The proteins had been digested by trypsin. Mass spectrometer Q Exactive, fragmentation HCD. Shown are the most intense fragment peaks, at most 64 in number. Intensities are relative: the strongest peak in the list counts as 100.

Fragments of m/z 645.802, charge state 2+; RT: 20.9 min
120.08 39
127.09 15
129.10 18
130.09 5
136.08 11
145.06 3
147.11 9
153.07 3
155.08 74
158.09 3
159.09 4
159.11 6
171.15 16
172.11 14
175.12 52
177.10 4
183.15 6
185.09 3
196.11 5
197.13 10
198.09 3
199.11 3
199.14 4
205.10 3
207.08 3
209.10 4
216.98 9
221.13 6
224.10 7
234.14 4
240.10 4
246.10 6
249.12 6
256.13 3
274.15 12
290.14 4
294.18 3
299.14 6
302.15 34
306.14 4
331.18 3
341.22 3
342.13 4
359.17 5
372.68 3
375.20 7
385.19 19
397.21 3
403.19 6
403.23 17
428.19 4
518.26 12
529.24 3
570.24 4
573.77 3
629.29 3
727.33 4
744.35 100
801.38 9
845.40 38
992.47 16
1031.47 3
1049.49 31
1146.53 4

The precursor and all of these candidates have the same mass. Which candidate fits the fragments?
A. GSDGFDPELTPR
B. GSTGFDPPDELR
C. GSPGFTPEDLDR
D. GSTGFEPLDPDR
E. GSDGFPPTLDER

Chosen: C (GSPGFTPEDLDR). b and y ion matches: 4 for A, 4 for B, 13 for C, 5 for D and 4 for E.

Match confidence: confident, 99%
Explained peaks:
- imm F, 120.08
- PG-28 internal, 127.09
- b2, 145.06
- PG internal, 155.08
- y1-17, 158.09
- y1, 175.12
- GF-28 internal, 177.10
- SP internal, 185.09
- TP internal, 199.11
- GF internal, 205.10
- FT-28 internal, 221.13
- b3-18, 224.10
- FT internal, 249.12
- y2, 290.14
- b4, 299.14
- PGF internal, 302.15
- GFT internal, 306.14
- PED internal, 342.13
- y6^2, 372.68
- y3, 403.23
- b5-18, 428.19
- y4, 518.26
- b6-18, 529.24
- PEDLD internal, 570.24
- y10^2, 573.77
- y5-18, 629.29
- y6-17, 727.33
- y6, 744.35
- y7, 845.40
- y8, 992.47
- y9-18, 1031.47
- y9, 1049.49
- y10, 1146.53